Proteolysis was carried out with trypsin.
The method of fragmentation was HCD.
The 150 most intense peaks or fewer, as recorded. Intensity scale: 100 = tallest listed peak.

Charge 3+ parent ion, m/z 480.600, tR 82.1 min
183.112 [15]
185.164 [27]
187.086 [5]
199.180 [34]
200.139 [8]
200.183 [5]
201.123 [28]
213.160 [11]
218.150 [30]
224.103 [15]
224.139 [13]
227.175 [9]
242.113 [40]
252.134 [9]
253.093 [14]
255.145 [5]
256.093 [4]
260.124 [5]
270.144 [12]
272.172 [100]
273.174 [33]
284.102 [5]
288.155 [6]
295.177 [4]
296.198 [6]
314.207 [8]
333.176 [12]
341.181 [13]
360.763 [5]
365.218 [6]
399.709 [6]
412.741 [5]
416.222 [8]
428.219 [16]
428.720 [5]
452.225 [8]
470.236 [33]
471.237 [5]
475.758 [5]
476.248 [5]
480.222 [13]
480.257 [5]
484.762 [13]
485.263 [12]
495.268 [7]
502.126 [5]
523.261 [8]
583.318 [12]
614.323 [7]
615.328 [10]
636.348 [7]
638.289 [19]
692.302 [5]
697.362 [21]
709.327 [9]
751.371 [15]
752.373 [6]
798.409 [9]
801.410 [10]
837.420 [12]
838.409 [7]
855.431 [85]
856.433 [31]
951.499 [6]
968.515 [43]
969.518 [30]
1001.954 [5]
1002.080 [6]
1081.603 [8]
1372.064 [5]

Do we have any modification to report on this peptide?
The answer is no.

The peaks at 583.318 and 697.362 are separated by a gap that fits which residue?
Gap of 114.044 observed, consistent with residue mass 114.043 for asparagine (N).

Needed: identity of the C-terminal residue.
That is lysine (K).

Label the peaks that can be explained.
- y2, 218.150
- y3, 333.176
- y4, 470.236
- y5, 583.318
- y6, 697.362
- y7, 798.409
- y7^2, 399.709
- y8, 855.431
- y8^2, 428.219
- y9, 968.515
- y9^2, 484.762
- y10, 1081.603
- b3, 260.124
- y2-H2O, 200.139
- y2-NH3, 201.123
- y4-H2O, 452.225
- y8-H2O, 837.420
- y8-NH3, 838.409
- y9-H2O^2, 475.758
- y9-NH3^2, 476.248
- b3-H2O, 242.113
- b4-H2O, 341.181
- internal-VI-CO, 185.164
- internal-IL-CO, 199.180
- internal-VI, 213.160
- internal-IL, 227.175
- internal-HD, 253.093
- internal-STV-H2O, 270.144
- internal-STV, 288.155
- internal-TVI-H2O, 296.198
- internal-TVI, 314.207
- internal-NLHD, 480.222
- internal-IL-CO isotope, 200.183
- y8^2 isotope, 428.720
- y4 isotope, 471.237
- y9^2 isotope, 485.263
- y8 isotope, 856.433
- y9 isotope, 969.518

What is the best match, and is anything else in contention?
ASTVILGTNLHDAK
Certainty: 99%

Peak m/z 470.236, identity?
Peak at m/z 470.236, assigned y4: the last 4 residues (HDAK), charge 1+.

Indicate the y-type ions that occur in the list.
y2, y3, y4, y5, y6, y7, y8, y9 and y10.